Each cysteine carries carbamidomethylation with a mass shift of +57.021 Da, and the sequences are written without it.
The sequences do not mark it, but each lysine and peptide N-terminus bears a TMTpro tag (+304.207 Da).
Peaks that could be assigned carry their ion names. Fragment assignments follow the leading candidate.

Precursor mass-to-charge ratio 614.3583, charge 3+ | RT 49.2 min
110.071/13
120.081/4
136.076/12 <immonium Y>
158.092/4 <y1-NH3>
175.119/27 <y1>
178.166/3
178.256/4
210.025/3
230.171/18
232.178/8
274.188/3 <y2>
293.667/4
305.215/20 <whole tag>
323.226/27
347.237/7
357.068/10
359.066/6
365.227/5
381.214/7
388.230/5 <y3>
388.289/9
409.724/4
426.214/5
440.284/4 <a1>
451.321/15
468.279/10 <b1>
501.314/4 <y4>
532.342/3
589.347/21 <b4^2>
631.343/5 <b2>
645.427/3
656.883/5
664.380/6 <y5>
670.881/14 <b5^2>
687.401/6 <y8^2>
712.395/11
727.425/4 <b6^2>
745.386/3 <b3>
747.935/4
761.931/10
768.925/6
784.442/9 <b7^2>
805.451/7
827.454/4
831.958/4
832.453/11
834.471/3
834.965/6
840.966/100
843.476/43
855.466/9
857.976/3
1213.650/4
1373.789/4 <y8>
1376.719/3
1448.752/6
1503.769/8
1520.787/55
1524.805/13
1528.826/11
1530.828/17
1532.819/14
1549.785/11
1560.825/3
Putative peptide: YYNKYINVR
Assignment confidence: very strong
Mods: only the fixed ones
Backbone bonds with an ion: 8 of 8
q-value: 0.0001
Source protein: ATP synthase F(0) complex subunit f, mitochondrial (Atp5mf, P56135)
Position in protein: 45-53
Stretches of unproven order: none

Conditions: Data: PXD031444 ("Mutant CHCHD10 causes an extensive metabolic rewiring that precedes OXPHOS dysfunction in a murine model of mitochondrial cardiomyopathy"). Source organism: Mus musculus. Heart tissue was minced, homogenized and lysed in 9 M urea, 50 mM Tris pH 8 with phosphatase and protease inhibitors. LC-MS/MS was run on an Orbitrap Fusion Lumos. Sample details: material: heart. The proteins had been digested by trypsin. Mass spectrometer: Orbitrap Fusion Lumos. Fragmentation method: HCD.